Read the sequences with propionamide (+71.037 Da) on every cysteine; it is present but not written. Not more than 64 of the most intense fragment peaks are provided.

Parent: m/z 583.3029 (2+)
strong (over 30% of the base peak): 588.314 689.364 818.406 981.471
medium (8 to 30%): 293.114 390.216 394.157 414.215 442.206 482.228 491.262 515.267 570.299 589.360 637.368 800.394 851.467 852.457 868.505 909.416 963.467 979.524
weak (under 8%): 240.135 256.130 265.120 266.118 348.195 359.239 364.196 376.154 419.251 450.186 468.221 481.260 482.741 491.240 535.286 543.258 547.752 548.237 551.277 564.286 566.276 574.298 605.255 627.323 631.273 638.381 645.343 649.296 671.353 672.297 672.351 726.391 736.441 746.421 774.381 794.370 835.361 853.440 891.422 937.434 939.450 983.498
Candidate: ALYETPTGWK
Match probability: 99%
Modified residues: none; Elemental formula: C55H80N12O16; Calculated monoisotopic mass: 1164.5815 Da; Precursor error: +8.3 ppm; Explained intensity: 62%; Bond coverage: 6 of 9; Order not fixed by the main ion series: A1-L2, G8-K10
Explained peaks:
ion	m/z
y3+ +GWK	390.216
y4+ +T	491.262
y5+ +P	588.314
y6+ +T	689.364
y7+ +E	818.406
y8+ +Y	981.471
y8++	491.240
b3+ +ALY	348.195
y5-H2O+	570.299
y6-H2O+	671.353
y7-H2O+	800.394
y8-H2O+	963.467
y8-H2O++	482.228
parent-H2O++	574.298
int PTG	256.130
int YE-CO	265.120
int YE	293.114
int PTGW	442.206

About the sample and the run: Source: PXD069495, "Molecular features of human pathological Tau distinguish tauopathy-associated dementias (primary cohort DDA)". Species of origin: Homo sapiens. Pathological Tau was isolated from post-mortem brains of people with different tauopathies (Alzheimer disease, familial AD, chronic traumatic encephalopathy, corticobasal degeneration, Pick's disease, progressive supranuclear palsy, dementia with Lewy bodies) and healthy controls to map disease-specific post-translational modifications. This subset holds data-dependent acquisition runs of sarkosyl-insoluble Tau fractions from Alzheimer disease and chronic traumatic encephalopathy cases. Experimental condition: material: cerebral cortex; clinical group: Alzheimer disease; extract: sarkosyl-insoluble fraction. Enzyme used for proteolysis: trypsin. Note that the instrument was timsTOF Pro.